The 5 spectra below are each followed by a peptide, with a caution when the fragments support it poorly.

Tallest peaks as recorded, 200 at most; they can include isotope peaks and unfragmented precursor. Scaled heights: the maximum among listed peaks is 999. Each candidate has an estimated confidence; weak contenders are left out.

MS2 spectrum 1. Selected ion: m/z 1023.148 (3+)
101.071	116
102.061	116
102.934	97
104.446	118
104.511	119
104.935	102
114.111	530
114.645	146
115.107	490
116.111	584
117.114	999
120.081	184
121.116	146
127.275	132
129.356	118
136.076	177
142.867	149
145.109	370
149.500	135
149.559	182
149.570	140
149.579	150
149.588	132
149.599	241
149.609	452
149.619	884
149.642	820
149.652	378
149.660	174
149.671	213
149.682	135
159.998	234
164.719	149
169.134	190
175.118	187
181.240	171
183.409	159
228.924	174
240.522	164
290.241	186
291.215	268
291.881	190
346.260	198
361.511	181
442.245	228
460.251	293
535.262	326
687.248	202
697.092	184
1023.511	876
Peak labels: none
Match: unidentified

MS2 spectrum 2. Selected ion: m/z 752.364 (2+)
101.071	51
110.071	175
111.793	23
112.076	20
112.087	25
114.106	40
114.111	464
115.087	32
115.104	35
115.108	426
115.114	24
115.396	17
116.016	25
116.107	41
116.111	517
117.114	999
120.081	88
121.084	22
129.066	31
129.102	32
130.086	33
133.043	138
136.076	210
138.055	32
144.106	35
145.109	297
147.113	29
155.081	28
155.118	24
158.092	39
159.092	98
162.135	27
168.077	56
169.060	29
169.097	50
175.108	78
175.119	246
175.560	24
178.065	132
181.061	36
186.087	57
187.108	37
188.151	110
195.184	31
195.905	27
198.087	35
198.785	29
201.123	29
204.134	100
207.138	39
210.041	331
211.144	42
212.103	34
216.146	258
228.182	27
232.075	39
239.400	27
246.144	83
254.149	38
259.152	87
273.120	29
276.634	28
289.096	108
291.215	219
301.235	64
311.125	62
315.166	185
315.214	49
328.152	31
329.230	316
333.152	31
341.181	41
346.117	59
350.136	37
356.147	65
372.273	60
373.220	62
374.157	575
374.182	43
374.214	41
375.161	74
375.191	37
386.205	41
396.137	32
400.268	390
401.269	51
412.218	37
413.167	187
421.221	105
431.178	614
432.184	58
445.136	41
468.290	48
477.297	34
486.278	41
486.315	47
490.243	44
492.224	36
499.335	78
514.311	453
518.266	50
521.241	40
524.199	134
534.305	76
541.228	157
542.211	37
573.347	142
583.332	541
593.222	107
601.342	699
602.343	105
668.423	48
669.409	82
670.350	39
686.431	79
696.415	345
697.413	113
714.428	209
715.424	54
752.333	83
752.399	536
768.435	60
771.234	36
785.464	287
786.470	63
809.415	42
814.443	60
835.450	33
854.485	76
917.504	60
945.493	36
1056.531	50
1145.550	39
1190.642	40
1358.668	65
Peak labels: none
Match: not identified

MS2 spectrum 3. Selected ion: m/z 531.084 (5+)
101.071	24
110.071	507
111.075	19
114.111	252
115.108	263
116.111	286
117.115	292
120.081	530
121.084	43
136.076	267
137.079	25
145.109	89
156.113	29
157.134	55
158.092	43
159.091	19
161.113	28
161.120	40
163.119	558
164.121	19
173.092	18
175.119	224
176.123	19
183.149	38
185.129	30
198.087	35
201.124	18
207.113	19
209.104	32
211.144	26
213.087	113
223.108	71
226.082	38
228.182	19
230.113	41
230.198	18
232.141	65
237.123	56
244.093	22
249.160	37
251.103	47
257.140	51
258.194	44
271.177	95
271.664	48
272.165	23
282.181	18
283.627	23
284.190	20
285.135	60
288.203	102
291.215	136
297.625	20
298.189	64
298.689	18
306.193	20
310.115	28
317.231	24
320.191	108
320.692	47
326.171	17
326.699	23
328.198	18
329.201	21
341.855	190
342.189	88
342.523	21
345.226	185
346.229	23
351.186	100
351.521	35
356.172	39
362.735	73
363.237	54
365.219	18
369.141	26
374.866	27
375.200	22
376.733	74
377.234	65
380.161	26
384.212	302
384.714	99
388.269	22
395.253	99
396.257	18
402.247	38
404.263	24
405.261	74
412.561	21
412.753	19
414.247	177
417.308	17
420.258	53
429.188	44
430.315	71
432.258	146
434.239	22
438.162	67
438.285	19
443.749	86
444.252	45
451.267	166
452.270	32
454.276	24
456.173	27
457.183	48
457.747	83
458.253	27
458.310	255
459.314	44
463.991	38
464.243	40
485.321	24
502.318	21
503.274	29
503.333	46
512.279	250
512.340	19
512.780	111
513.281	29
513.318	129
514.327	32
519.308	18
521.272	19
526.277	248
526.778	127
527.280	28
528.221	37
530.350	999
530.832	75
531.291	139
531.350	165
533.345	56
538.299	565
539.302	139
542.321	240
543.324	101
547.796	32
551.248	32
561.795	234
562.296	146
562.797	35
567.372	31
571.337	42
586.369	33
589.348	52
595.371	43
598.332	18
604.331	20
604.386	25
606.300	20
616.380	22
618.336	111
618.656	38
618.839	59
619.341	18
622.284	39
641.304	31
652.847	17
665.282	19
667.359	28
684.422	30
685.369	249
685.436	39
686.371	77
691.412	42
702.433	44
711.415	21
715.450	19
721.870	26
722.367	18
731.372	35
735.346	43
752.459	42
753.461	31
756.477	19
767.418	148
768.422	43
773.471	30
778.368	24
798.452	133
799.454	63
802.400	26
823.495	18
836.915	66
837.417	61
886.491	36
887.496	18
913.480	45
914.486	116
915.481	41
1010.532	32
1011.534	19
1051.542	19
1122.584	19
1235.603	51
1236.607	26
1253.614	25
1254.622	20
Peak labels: none
Match: no confident match

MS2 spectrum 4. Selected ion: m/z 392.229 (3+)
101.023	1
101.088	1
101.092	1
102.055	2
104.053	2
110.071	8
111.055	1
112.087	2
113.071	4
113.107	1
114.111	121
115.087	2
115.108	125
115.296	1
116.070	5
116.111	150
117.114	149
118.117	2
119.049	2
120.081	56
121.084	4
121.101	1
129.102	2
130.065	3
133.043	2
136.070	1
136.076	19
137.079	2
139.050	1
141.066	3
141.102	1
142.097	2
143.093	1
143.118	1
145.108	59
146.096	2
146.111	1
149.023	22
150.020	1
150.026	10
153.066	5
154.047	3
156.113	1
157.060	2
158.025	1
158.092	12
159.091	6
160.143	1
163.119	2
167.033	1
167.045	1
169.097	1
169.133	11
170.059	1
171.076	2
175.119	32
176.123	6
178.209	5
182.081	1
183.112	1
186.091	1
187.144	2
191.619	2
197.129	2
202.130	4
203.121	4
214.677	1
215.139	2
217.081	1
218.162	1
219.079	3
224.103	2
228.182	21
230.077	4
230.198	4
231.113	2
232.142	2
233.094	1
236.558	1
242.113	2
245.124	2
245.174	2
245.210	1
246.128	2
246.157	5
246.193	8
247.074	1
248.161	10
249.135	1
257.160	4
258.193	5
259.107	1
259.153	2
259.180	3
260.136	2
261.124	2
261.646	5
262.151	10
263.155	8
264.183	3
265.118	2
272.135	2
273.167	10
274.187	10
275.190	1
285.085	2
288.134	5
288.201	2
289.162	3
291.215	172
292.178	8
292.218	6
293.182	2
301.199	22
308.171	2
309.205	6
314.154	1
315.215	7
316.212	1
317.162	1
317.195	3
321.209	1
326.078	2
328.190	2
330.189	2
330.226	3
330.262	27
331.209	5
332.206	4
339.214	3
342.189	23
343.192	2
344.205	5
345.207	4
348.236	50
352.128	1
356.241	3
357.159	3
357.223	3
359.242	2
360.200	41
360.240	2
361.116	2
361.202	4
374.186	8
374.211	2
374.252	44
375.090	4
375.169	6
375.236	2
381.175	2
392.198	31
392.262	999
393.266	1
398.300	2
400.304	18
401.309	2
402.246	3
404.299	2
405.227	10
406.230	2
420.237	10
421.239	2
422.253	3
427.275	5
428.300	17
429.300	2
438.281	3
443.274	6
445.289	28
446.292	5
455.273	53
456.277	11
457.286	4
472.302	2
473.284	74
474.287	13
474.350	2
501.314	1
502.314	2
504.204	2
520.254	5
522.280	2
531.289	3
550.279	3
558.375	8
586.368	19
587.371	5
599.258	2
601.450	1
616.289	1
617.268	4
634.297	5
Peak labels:
  175.119 y(1)+ +R
  274.187 y(2)+ +V
  405.227 y(3)+ +M
  520.254 y(4)+ +D
  634.297 y(5)+ +N
  258.193 b(1)+ +(itraq4)-I
  315.215 b(2)+ +G
  428.300 b(3)+ +L
  158.092 y(1)-NH3+
  257.160 y(2)-NH3+
  616.289 y(5)-H2O+
  617.268 y(5)-NH3+
  230.198 a(1)+
  400.304 a(3)+
  104.053 immonium M
  112.087 immonium R-NH3
  145.108 tag ion
  114.111 reporter ion
  115.108 reporter ion
  116.111 reporter ion
  117.114 reporter ion
  118.117 reporter ion iso1
  146.111 tag ion iso1
  176.123 y(1)+ iso1
  275.190 y(2)+ iso1
  401.309 a(3)+ iso1
  406.230 y(3)+ iso1
  429.300 b(3)+ iso1
Match: (itraq4)-IGLINDMVR
Posterior probability: 0.90
Share of listed intensity explained: 26% | Order not shown by the fragments: none

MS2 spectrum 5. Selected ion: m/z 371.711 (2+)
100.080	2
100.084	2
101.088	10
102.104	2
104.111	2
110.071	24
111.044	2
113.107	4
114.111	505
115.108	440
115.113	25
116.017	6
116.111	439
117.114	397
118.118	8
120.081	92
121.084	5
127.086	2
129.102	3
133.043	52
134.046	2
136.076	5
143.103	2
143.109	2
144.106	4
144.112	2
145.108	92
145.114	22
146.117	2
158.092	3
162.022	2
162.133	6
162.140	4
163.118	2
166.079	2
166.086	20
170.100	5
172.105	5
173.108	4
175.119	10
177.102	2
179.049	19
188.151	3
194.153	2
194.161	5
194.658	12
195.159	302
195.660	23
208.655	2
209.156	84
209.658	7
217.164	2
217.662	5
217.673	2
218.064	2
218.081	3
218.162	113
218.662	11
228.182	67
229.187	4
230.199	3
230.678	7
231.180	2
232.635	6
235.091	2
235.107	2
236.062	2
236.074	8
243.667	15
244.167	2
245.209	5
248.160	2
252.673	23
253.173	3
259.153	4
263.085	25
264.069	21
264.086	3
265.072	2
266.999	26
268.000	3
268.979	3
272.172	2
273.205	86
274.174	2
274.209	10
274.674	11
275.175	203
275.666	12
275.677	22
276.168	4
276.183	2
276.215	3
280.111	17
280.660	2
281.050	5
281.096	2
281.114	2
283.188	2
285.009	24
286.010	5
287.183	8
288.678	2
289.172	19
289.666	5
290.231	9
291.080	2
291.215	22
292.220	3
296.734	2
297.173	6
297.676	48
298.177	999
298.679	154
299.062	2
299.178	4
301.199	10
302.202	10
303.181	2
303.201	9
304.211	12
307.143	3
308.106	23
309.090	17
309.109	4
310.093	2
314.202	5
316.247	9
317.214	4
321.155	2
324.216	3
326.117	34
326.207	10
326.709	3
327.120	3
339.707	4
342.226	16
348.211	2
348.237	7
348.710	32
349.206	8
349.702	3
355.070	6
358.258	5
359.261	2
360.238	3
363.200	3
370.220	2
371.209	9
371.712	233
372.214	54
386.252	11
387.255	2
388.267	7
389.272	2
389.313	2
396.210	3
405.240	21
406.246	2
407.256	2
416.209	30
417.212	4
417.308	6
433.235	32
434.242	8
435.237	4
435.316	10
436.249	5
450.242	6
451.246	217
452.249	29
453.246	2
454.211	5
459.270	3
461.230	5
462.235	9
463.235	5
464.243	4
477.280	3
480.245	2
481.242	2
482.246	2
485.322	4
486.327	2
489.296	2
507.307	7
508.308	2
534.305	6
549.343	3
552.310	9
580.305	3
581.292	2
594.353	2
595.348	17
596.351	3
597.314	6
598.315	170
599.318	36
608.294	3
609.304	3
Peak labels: none
Match: unidentified

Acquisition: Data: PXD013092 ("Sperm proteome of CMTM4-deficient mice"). Organism of origin: Mus musculus. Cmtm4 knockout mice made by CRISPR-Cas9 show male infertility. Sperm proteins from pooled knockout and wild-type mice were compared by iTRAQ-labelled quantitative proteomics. Recorded for this sample: material: sperm; itraq mix: Cmtm4 knockout and wild type. Proteins were subjected to digestion with trypsin. Spectrometer: Q Exactive.